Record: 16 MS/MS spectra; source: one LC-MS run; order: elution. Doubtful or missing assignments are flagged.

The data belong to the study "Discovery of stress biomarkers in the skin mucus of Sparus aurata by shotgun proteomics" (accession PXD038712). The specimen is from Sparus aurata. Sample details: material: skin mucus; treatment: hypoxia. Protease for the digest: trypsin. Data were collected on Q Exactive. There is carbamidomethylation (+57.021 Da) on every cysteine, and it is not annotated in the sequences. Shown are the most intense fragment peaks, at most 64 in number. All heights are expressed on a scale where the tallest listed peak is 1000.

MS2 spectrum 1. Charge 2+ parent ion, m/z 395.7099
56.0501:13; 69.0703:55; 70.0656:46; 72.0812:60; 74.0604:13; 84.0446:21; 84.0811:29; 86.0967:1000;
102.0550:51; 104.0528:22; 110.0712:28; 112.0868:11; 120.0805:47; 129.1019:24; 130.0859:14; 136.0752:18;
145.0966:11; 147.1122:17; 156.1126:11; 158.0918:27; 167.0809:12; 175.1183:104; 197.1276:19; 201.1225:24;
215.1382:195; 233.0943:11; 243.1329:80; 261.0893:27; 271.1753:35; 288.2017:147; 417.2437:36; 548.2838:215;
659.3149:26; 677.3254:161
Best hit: ELMGGVGK - 75%; else LEMGGVGK - 10%; else something unlisted - 15%
These differ by one swap of neighbours.
Matched peaks (best match): 72.08 = V immonium | 84.04 = E-H2O immonium | 84.08 = K-NH3 immonium | 86.10 = L/I immonium | 102.06 = a1+ | 104.05 = M immonium | 129.10 = y1-H2O+ | 130.09 = y1-NH3+ | 147.11 = y1+ | 215.14 = a2+ | 243.13 = b2+ | 417.24 = y5+ | 548.28 = y6+

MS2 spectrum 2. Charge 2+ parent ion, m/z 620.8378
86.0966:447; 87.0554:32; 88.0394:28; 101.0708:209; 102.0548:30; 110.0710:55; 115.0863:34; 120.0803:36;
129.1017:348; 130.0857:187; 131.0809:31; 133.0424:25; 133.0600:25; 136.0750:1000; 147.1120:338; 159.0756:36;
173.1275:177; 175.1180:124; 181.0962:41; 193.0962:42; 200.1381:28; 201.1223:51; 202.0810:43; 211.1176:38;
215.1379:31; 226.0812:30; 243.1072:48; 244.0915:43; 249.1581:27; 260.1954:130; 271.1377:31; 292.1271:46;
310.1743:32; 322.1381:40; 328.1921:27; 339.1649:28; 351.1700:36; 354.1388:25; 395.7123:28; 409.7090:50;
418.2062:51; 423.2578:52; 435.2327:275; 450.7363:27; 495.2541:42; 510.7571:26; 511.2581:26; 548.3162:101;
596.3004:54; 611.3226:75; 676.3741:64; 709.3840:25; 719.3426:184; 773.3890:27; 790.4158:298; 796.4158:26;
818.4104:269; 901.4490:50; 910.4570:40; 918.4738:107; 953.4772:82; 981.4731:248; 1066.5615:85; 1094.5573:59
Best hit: AREFTNVYIK - 90%
Mods: none | Species: Sparus aurata
Matched peaks: 86.10 = L/I immonium | 87.06 = N immonium | 102.05 = E immonium | 120.08 = F immonium | 129.10 = y1-H2O+ | 130.09 = y1-NH3+ | 136.08 = Y immonium | 147.11 = y1+ | 211.12 = b2-NH3+ | 260.20 = y2+ | 310.17 = y5-NH3++ | 351.17 = b6-H2O++ | 409.71 = b7++ | 423.26 = y3+ | 719.34 = b6+ | 818.41 = b7+ | 953.48 = a8+ | 981.47 = b8+ | 1066.56 = a9+ | 1094.56 = b9+
Probable co-eluting peptide: TGYQNQLPYR, charge 2, m/z 620.31; its peaks: 159.08 = b2+ | 175.12 = y1+ | 322.14 = b3+ | 435.23 = y3+ | 548.32 = y4+ | 676.37 = y5+ | 790.42 = y6+ | 918.47 = y7+

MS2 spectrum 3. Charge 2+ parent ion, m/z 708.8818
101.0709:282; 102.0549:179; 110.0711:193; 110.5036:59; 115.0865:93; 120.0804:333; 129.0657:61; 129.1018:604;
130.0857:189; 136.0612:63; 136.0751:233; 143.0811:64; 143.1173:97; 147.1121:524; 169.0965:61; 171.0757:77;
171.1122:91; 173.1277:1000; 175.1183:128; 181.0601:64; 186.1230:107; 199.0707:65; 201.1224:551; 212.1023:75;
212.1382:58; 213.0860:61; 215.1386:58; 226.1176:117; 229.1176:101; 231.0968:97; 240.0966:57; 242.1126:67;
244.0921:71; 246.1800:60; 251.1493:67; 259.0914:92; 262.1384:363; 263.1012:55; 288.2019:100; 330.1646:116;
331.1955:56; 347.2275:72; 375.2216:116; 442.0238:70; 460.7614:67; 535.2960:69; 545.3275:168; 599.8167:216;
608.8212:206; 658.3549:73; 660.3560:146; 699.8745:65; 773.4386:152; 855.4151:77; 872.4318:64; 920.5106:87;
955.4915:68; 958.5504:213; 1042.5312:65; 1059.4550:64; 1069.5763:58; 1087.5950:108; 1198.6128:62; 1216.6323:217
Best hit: TVEEGKIDGIIDK - 99%
Mods: none | Species: Sparus aurata
Matched peaks: 102.05 = E immonium | 129.10 = y1-H2O+ | 130.09 = y1-NH3+ | 143.12 = int(GI-CO) | 147.11 = y1+ | 171.11 = int(GI) | 173.13 = a2+ | 186.12 = int(GK) | 201.12 = b2+ | 229.12 = int(VE) | 231.10 = int(EE-CO) | 259.09 = int(EE) | 262.14 = y2+ | 330.16 = b3+ | 375.22 = y3+ | 535.30 = y10-H2O++ | 545.33 = y5+ | 599.82 = y11-H2O++ | 608.82 = y11++ | 658.35 = y12++ | 660.36 = y6+ | 699.87 = p-H2O++ | 773.44 = y7+ | 872.43 = b8+ | 958.55 = y9+ | 1042.53 = b10+ | 1069.58 = y10-H2O+ | 1087.60 = y10+ | 1216.63 = y11+

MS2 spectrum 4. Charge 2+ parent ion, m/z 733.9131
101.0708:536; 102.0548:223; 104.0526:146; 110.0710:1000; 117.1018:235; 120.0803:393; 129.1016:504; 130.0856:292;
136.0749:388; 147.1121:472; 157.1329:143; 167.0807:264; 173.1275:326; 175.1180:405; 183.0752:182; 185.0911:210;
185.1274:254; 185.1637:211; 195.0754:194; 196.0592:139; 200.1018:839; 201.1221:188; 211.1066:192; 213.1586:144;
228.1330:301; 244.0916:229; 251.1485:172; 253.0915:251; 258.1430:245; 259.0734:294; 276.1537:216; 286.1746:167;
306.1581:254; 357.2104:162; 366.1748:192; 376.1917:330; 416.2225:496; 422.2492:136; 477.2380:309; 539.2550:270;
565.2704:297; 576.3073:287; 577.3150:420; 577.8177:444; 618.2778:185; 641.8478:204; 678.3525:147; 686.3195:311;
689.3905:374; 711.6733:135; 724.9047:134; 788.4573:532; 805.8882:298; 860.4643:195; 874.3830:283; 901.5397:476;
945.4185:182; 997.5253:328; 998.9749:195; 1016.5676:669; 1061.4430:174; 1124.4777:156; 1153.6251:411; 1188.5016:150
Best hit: LATALHKLDEVEK - 95%
Mods: none | Species: Sparus aurata
Matched peaks: 102.05 = E immonium | 110.07 = H immonium | 129.10 = y1-H2O+ | 130.09 = y1-NH3+ | 147.11 = y1+ | 157.13 = a2+ | 185.13 = b2+ | 258.14 = y2-H2O+ | 276.15 = y2+ | 286.17 = b3+ | 357.21 = b4+ | 641.85 = y11++ | 724.90 = p-H2O++ | 860.46 = y7+ | 997.53 = y8+
Probable co-eluting peptide: EM[Oxidation]QDAGMFYSNR, charge 2, m/z 732.80; its peaks: 175.12 = y1+ | 376.19 = y3+ | 539.26 = y4+ | 686.32 = y5+ | 874.38 = y7+ | 945.42 = y8+ | 1188.50 = y10+

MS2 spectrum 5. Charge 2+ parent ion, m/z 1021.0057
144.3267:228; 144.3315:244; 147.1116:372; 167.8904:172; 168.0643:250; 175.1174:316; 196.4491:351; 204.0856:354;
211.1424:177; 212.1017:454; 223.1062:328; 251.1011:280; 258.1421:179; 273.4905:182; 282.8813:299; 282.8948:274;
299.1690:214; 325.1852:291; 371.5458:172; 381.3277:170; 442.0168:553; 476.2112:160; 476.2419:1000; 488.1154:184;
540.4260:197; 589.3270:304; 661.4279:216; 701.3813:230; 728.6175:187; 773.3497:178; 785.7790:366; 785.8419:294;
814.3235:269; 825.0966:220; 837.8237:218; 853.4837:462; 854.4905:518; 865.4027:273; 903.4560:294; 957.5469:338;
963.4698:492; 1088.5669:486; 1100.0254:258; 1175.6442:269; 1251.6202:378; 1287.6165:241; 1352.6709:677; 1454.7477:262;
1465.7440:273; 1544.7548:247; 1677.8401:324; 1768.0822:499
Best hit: SYNPNLTYNSGQIITNNK - 90%
Mods: none
Matched peaks: 147.11 = y1+ | 223.11 = a2+ | 251.10 = b2+ | 299.17 = int(GQI) | 325.19 = int(PNL) | 476.24 = y4+ | 589.33 = y5+ | 773.35 = b7-NH3+ | 1088.57 = y10+ | 1251.62 = y11+ | 1352.67 = y12+ | 1465.74 = y13+

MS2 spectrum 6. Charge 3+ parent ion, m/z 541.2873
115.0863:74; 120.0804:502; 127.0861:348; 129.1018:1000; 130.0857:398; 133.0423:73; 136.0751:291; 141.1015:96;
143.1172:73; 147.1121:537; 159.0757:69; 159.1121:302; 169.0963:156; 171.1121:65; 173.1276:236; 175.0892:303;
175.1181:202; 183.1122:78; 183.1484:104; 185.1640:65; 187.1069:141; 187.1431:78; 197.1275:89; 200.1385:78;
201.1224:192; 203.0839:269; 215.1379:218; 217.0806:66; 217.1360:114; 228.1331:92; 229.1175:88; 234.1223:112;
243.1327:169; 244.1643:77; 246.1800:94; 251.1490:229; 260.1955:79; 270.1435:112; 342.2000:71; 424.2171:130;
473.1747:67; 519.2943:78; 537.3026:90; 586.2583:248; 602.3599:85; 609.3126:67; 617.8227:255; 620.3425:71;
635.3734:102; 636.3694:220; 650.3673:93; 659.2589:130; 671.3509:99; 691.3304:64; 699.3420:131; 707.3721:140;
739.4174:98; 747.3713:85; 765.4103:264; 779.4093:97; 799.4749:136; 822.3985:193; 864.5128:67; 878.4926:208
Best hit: KGDQDDVTKLDFLK - 90%
Mods: none | Species: Sparus aurata
Matched peaks: 120.08 = F immonium | 129.10 = y1-H2O+ | 130.09 = y1-NH3+ | 147.11 = y1+ | 169.10 = b2-NH3+ | 260.20 = y2+ | 635.37 = y5+ | 659.26 = b6+ | 747.37 = y13++ | 864.51 = y7+
Probable co-eluting peptide: LHYGDLTDSTCLVK, charge 3, m/z 541.27; its peaks: 246.18 = y2+ | 251.15 = b2+ | 519.29 = y4+ | 586.26 = b5+ | 620.34 = y5+ | 699.34 = b6+ | 707.37 = y6+ | 822.40 = y7+

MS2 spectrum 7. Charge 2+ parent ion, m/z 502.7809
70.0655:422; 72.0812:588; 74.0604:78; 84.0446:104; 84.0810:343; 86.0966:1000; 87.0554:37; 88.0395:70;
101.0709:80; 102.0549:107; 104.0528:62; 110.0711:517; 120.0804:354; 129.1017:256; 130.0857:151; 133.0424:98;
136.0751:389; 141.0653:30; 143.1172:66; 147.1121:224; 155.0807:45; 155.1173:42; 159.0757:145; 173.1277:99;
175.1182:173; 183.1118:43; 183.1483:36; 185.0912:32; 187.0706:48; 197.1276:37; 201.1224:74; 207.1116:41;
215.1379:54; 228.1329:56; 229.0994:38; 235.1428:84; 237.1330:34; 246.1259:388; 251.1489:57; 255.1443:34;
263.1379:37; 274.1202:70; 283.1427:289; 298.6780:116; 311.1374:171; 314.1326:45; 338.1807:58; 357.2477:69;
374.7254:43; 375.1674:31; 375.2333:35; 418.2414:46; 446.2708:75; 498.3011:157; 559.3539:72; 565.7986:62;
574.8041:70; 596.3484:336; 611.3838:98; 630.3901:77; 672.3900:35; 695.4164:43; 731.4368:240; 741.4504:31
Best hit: CLTALASLR - 99%
Mods: only the fixed ones | Species: Sparus aurata
Matched peaks: 74.06 = T immonium | 86.10 = L/I immonium | 133.04 = a1+ | 175.12 = y1+ | 246.13 = a2+ | 274.12 = b2+ | 375.17 = b3+ | 375.23 = y3+ | 446.27 = y4+ | 559.35 = y5+ | 630.39 = y6+ | 731.44 = y7+

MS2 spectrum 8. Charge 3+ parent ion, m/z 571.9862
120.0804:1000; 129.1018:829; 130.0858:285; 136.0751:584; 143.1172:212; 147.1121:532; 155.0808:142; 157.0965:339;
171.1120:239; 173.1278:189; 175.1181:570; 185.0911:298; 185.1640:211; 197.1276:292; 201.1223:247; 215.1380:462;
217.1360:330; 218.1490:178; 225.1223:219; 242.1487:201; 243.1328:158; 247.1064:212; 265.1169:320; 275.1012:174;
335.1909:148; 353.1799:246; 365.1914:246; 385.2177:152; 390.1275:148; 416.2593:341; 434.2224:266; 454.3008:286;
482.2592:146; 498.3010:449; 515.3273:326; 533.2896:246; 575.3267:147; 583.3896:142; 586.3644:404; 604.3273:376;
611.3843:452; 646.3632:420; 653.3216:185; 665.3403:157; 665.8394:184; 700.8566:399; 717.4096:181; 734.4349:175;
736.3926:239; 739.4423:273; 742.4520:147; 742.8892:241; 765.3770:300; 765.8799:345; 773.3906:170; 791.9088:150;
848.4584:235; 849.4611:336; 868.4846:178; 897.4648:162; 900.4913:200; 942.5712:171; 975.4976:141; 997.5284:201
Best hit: RVELLQEELAVSEAK - 99%
Mods: none | Species: Sparus aurata
Matched peaks: 120.08 = b2-NH3++ | 129.10 = y1-H2O+ | 130.09 = y1-NH3+ | 147.11 = y1+ | 201.12 = y2-NH3+ | 218.15 = y2+ | 385.22 = b3+ | 434.22 = y4+ | 498.30 = b4+ | 533.29 = y5+ | 583.39 = a5+ | 604.33 = y6+ | 611.38 = b5+ | 717.41 = y7+ | 739.44 = b6+ | 868.48 = b7+ | 975.50 = y9+ | 997.53 = b8+

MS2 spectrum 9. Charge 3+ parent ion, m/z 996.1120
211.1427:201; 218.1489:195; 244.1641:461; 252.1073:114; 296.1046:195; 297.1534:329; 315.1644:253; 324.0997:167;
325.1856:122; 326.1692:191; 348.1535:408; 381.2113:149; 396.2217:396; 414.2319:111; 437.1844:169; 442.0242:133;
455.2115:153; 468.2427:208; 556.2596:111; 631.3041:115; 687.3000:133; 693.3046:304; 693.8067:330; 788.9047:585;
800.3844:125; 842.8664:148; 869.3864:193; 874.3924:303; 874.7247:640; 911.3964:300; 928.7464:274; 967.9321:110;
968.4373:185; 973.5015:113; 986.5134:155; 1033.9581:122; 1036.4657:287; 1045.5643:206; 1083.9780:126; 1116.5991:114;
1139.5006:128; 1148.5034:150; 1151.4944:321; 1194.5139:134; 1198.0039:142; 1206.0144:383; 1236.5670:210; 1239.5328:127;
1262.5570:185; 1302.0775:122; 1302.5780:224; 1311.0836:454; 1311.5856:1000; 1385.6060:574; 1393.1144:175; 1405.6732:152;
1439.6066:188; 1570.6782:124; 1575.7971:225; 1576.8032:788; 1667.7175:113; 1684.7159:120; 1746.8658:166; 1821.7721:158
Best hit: TTYPIDETMIHNGQPHDSNFGYSYAK - 99%
Mods: none | Species: Sparus aurata
Matched peaks: 218.15 = y2+ | 326.17 = int(PID) | 348.15 = b3-H2O+ | 381.21 = y3+ | 437.18 = int(HNGQ) | 455.21 = int(PIDE) | 468.24 = y4+ | 556.26 = int(PIDET) | 631.30 = y5+ | 687.30 = int(PIDETM) | 693.30 = y12++ | 693.81 = y12++ isotope | 842.87 = y15++ | 874.39 = y23+++ | 874.72 = y23+++ isotope | 911.40 = y16++ | 928.75 = y24+++ | 967.93 = y17++ | 968.44 = y17++ isotope | 1036.47 = y9+ | 1083.98 = y19++ | 1139.50 = y20-H2O++ | 1148.50 = y20++ | 1151.49 = y10+ | 1206.01 = y21++ | 1262.56 = y22++ | 1302.08 = y23-H2O++ | 1302.58 = y23-H2O++ isotope | 1311.08 = y23++ | 1311.59 = y23++ isotope | 1385.61 = y12+ | 1570.68 = y14+ | 1684.72 = y15+ | 1821.77 = y16+

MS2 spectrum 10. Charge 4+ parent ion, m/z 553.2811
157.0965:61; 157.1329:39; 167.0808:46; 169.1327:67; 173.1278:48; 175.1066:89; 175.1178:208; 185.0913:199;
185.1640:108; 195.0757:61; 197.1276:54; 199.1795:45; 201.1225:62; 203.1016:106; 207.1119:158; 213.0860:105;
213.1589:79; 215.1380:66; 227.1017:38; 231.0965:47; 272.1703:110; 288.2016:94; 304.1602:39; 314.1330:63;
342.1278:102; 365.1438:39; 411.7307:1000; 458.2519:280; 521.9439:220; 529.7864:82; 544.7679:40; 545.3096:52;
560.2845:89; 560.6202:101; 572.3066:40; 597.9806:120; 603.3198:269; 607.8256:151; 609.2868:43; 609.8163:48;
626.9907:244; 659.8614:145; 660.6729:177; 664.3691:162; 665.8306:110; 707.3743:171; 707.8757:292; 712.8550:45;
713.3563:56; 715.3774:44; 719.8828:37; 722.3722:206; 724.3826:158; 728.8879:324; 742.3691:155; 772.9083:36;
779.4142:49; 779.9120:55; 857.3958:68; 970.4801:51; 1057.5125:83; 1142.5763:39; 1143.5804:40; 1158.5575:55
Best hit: ETTSLDLREVEDYRNTLR - 90%
Mods: none | Species: Sparus aurata
Matched peaks: 175.12 = y1+ | 203.10 = a2+ | 213.09 = b2-H2O+ | 231.10 = b2+ | 288.20 = y2+ | 314.13 = b3-H2O+ | 411.73 = y6++ | 521.94 = y12+++ | 560.28 = y13+++ | 560.62 = y13+++ isotope | 597.98 = y14+++ | 626.99 = y15+++ | 660.67 = y16+++

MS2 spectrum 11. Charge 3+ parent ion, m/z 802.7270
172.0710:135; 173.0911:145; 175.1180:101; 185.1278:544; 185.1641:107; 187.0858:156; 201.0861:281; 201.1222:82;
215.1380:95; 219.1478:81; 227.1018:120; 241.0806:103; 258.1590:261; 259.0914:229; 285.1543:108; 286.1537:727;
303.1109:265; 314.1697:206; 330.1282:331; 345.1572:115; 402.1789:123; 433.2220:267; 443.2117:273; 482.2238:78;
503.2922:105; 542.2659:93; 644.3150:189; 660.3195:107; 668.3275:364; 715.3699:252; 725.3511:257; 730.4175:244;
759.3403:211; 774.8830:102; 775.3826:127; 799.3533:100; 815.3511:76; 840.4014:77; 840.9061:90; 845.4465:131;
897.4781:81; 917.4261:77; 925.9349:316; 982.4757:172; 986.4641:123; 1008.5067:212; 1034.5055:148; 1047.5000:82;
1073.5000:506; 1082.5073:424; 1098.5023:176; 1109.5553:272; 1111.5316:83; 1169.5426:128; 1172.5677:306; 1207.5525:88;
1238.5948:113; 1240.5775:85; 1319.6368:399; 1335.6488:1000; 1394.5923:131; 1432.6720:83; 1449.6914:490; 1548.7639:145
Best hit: IAEELGNMVNPETYDNIRAEK - 99%
Mods: none | Species: Sparus aurata
Matched peaks: 172.07 = int(GN) | 173.09 = int(AE-CO) | 185.13 = b2+ | 201.09 = int(AE) | 227.10 = int(PE) | 241.08 = int(EE-H2O) | 259.09 = int(EE) | 285.15 = int(LGN) | 303.11 = int(GNM) | 314.17 = b3+ | 330.13 = int(AEE) | 345.16 = int(NMV) | 402.18 = int(GNMV) | 443.21 = b4+ | 503.29 = y4+ | 668.33 = y11++ | 725.35 = y12++ | 730.42 = y6+ | 774.88 = y13++ | 775.38 = y13++ isotope | 840.40 = y14++ | 840.91 = y14++ isotope | 845.45 = y7+ | 917.43 = y16-NH3++ | 925.93 = y16++ | 982.48 = y17++ | 1008.51 = y8+ | 1109.56 = y9+ | 1238.59 = y10+ | 1335.65 = y11+ | 1432.67 = y12-NH3+ | 1449.69 = y12+ | 1548.76 = y13+
Probable co-eluting peptide: VWFVSNIDGTHMAK, charge 2, m/z 802.90; its peaks: 286.15 = b2+ | 433.22 = b3+ | 644.32 = y6+ | 759.34 = y7+ | 986.46 = y9+ | 1073.50 = y10+ | 1172.57 = y11+ | 1319.64 = y12+

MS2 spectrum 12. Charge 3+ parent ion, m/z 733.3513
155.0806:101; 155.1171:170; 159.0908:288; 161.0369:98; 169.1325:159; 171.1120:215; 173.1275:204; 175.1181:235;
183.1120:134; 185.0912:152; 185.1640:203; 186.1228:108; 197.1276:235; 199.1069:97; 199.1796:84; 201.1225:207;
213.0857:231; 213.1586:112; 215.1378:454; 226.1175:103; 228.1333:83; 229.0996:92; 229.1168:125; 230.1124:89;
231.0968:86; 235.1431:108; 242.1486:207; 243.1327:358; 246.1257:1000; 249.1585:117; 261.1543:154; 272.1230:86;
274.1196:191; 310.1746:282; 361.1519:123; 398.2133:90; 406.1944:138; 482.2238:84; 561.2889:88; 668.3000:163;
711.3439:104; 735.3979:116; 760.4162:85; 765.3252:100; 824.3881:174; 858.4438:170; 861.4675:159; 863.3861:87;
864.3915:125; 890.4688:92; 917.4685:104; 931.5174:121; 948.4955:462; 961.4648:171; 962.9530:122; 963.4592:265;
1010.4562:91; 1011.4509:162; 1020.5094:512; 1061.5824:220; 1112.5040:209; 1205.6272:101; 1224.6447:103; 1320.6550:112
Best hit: CLSTTEWDGKPVGVWGDYK - 90%
Mods: only the fixed ones | Species: Sparus aurata
Matched peaks: 159.09 = W immonium | 246.13 = a2+ | 274.12 = b2+ | 310.17 = y2+ | 361.15 = b3+ | 482.22 = y4+ | 668.30 = y5+ | 824.39 = y7+ | 962.95 = y17++ | 963.46 = y17++ isotope | 1020.51 = y9+ | 1205.63 = y11+ | 1320.66 = y12+

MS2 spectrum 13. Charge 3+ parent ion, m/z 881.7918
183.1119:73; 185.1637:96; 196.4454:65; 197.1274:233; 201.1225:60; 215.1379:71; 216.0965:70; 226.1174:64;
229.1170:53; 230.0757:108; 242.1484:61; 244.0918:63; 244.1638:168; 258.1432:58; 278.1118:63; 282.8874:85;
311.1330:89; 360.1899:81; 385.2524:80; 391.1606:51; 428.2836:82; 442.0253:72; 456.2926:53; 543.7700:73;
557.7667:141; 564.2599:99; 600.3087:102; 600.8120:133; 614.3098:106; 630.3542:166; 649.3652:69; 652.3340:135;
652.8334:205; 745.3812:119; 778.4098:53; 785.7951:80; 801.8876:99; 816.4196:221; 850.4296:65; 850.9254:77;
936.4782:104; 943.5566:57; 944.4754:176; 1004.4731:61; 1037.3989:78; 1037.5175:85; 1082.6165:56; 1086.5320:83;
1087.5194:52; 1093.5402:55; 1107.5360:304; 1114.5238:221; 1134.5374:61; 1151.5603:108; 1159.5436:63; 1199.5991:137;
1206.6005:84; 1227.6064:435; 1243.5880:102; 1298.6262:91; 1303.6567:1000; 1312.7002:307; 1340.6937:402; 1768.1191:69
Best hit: LEQRPNSMTGLIPVYQADSSAPIR - 90%
Mods: none | Species: Sparus aurata
Matched peaks: 197.13 = int(PV) | 215.14 = a2+ | 360.19 = int(PVY) | 385.25 = y3+ | 456.29 = y4+ | 557.77 = b10++ | 614.31 = b11++ | 630.35 = y6+ | 652.33 = y12++ | 652.83 = y12++ isotope | 745.38 = y7+ | 816.42 = y8+ | 944.48 = y9+ | 1086.53 = a10+ | 1107.54 = y10+ | 1114.52 = b10+ | 1206.60 = y11+ | 1227.61 = b11+ | 1303.66 = y12+ | 1312.70 = a12+ | 1340.69 = b12+

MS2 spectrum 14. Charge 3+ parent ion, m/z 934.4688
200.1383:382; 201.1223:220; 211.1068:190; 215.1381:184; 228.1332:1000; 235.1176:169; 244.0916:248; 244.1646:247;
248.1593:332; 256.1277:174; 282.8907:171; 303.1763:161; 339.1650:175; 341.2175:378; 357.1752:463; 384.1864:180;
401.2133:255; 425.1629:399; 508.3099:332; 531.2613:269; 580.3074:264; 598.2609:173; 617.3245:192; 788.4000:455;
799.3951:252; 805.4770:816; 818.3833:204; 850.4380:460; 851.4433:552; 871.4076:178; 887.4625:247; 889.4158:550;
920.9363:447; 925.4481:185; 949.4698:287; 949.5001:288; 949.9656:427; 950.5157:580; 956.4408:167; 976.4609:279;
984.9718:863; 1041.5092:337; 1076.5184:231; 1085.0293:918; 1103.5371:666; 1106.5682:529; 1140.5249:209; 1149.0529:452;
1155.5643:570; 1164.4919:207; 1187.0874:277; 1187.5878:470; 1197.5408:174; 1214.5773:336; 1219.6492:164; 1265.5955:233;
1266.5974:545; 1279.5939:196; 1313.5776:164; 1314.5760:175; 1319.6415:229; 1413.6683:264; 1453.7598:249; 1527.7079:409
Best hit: GNSGLGFSIAGGTDNPHIGEDPSIFITK - 90%
Mods: none
Matched peaks: 228.13 = int(GLG) | 248.16 = y2+ | 508.31 = y4+ | 805.48 = y7+ | 949.47 = y18++ | 949.97 = y18++ isotope | 976.46 = y19-NH3++ | 984.97 = y19++ | 1041.51 = y20++ | 1076.52 = y21-NH3++ | 1085.03 = y21++ | 1106.57 = y10+ | 1187.09 = y23++ | 1187.59 = y23++ isotope | 1219.65 = y11+ | 1453.76 = y13+

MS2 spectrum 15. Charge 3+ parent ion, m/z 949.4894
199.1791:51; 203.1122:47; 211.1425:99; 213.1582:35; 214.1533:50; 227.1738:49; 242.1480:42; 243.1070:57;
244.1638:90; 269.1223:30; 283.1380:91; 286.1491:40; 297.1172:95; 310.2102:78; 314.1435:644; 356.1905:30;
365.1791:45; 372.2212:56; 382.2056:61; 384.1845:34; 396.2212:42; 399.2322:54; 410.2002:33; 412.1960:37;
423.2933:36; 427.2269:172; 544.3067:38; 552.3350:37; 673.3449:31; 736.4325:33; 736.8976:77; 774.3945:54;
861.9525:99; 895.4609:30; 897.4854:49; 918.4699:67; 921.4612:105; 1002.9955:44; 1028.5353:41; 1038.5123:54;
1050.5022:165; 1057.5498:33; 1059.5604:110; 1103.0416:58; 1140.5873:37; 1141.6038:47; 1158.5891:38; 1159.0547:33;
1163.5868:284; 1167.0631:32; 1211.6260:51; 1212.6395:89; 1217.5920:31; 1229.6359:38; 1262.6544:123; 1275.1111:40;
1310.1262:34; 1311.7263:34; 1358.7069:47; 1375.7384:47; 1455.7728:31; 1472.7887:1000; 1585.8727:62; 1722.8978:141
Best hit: IVGGDEASPGQIPWQVALMSHSVALQR - 90%
Mods: none | Species: Sparus aurata
Matched peaks: 213.16 = b2+ | 286.15 = y2-NH3+ | 399.23 = y3-NH3+ | 861.95 = y15++ | 897.49 = y8+ | 1028.54 = y9+ | 1059.56 = y19++ | 1141.60 = y10+ | 1212.64 = y11+ | 1311.73 = y12+ | 1722.90 = y15+

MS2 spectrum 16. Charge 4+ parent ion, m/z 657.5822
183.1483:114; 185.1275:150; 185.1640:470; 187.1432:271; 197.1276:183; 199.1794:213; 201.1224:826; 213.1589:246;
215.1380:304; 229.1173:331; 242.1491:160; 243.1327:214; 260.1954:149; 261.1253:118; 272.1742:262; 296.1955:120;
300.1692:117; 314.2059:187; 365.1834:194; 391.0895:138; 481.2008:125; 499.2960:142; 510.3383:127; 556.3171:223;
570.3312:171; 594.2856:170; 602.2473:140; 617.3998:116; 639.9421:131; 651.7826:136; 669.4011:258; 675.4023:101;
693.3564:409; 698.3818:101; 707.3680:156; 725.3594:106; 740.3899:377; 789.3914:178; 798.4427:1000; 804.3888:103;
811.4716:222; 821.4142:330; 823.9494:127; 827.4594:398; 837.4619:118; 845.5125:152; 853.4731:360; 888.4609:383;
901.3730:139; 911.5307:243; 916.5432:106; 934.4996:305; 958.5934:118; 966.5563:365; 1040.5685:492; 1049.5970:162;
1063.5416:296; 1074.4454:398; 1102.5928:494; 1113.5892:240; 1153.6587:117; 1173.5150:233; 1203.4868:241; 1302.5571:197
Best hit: VEGELRDICDDVLM[Oxidation]LLDDHLIK - 90%
Mods: oxidation on M14 | Species: Sparus aurata
Matched peaks: 187.14 = y3++ | 201.12 = a2+ | 229.12 = b2+ | 260.20 = y2+ | 391.09 = int(CDD) | 481.20 = int(LDDH) | 510.34 = y4+ | 651.78 = b11++ | 740.39 = y6+ | 853.47 = y7+ | 966.56 = y8+ | 1049.60 = y9-CH4SO+ | 1113.59 = y9+ | 1302.56 = b11+